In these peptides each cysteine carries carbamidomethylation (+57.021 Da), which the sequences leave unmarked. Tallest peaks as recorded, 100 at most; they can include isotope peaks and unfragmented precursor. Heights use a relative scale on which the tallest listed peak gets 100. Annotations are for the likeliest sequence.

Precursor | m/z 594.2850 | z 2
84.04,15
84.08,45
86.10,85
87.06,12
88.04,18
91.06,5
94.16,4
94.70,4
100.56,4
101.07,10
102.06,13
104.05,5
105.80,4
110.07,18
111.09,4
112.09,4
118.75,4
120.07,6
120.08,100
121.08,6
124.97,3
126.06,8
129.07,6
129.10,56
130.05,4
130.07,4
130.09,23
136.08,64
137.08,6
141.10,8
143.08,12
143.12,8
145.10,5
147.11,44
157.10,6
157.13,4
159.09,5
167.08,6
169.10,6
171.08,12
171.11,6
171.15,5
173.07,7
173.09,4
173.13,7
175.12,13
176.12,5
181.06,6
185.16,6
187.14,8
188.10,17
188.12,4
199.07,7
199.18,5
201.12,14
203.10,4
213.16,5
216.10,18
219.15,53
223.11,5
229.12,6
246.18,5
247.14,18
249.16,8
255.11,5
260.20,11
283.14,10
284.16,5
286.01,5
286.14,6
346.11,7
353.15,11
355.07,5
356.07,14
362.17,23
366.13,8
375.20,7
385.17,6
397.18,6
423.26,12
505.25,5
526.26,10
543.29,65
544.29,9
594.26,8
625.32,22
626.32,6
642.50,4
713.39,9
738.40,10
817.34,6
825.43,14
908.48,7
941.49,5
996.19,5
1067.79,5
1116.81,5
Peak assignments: 147.11 -> y(1) +K | 260.20 -> y(2) +L | 423.26 -> y(3) +Y | 625.32 -> y(5) +SD | 738.40 -> y(6) +L | 825.43 -> y(7) +S | 216.10 -> b(2) +NT | 129.10 -> y(1)-H2O | 130.09 -> y(1)-NH3 | 199.07 -> b(2)-NH3 | 346.11 -> b(3)-NH3 | 87.06 -> a(1) | 188.10 -> a(2) | 366.13 -> internal-SDY | 84.08 -> immonium K-NH3 | 86.10 -> immonium L/I | 88.04 -> immonium D | 104.05 -> immonium M | 136.08 -> immonium Y | 137.08 -> immonium Y isotope
First choice: NTM(+15.99)SLSDYLK
Assignment confidence: 0.99
Chemical formula: C50H82N12O19S
Monoisotopic mass: 1186.5540 Da
Intensity explained: 39%
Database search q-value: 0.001
Precursor neutral mass: 1186.555 Da

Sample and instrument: Digested with trypsin. Instrument: Q Exactive, HCD.